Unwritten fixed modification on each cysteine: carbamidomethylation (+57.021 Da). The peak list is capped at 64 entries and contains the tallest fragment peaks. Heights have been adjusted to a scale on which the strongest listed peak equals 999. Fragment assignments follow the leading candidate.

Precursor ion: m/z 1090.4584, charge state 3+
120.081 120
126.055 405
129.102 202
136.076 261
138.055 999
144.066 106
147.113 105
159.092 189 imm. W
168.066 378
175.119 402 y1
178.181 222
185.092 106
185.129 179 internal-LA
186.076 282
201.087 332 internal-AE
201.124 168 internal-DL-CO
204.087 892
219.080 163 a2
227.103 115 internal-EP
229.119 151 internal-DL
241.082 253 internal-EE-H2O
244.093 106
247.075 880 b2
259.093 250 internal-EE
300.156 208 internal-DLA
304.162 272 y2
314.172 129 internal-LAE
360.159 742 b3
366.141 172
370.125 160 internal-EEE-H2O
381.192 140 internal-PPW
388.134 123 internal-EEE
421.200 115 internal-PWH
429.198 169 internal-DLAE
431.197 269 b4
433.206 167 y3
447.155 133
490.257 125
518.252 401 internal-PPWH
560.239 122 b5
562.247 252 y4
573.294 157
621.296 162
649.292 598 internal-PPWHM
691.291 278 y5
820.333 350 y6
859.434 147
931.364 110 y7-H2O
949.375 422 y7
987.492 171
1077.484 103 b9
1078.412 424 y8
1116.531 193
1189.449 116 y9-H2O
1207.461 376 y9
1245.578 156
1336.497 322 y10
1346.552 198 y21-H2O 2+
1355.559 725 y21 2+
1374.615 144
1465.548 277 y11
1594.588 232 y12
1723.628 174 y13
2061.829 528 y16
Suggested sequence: MDLAEPPWHMPLQEEEEEEEEEEEER (secure, 99%)
Modified residues: none | Chemical formula: C137H201N33O56S2 | Calculated monoisotopic mass: 3268.3336 Da | Matched intensity: 67% | Bond coverage: 19 of 25 | Protein match: Podocalyxin-like protein 2 (Podxl2, Q8CAE9) | Precursor neutral mass: 3268.353 Da | Order not fixed by the main ion series: M1-D2, P6-H9, P11-Q13

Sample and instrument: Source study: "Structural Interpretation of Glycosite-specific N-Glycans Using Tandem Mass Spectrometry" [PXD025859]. The study develops StrucGP, an algorithm for interpreting site-specific N-glycan structures on intact glycopeptides from tandem mass spectra. Intact glycopeptides from mouse brain, Drosophila cells and a mixture of four standard glycoproteins were analysed, using different combinations of desalting and enrichment columns and exoglycosidase digestions (sialidase, fucosidase, hexosaminidase, galactosidase) to validate the structure assignments. Conditions of this sample: organism: Mus musculus; material: brain; treatment: untreated; extract: MAX glycopeptide enrichment. Digestion of the proteins employed trypsin. Peptides were fragmented with HCD and the spectra were recorded on Orbitrap Fusion Lumos.